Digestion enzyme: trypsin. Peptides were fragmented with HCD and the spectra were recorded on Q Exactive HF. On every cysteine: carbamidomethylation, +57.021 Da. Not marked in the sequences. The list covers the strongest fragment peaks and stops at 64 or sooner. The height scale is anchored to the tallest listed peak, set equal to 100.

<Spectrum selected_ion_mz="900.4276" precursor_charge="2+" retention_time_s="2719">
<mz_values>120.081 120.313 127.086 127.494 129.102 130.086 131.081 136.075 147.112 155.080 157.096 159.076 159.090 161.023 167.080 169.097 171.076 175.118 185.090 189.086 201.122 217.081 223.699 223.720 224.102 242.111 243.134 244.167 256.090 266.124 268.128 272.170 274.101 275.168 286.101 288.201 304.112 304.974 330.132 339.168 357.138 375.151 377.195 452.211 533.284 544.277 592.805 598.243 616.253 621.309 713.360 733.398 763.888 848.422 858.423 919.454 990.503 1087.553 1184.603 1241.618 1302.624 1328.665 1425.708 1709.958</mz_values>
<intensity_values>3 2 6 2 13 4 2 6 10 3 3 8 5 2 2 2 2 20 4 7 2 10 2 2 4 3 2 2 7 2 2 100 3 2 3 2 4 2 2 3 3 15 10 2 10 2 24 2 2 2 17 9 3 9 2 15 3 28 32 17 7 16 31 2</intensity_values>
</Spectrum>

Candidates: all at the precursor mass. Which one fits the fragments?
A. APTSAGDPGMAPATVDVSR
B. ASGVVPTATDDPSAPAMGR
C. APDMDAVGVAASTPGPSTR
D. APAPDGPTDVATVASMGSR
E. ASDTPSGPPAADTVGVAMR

The answer is E. Per candidate, the matched b and y ions number 2 for A, 2 for B, 2 for C, 3 for D and 21 for E.

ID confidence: secure, 99%
What each peak is:
y12: 1184.603
y15: 1425.708
y11: 1087.553
y12^2+: 592.805
y1: 175.118
y13: 1241.618
y15^2+: 713.360
y14: 1328.665
b4: 375.151
y9: 919.454
internal VG-CO: 129.102
y3: 377.195
y5: 533.284
internal DT: 217.081
y7: 733.398
y8: 848.422
b2: 159.076
b3-H2O: 256.090
internal DT-CO: 189.086
internal GP-CO: 127.086
internal PSG-H2O: 224.102
internal PS: 185.090
internal SDT: 304.112
y10: 990.503
internal PSG: 242.111
b4-H2O: 357.138
b3: 274.101
internal SDT-H2O: 286.101
internal VG: 157.096
y16^2+: 763.888
internal GP: 155.080
b7-H2O: 598.243
internal TV: 201.122
internal PA: 169.097
b7: 616.253
y11^2+: 544.277
y13^2+: 621.309
a2: 131.081
internal PPAAD: 452.211
internal PS-H2O: 167.080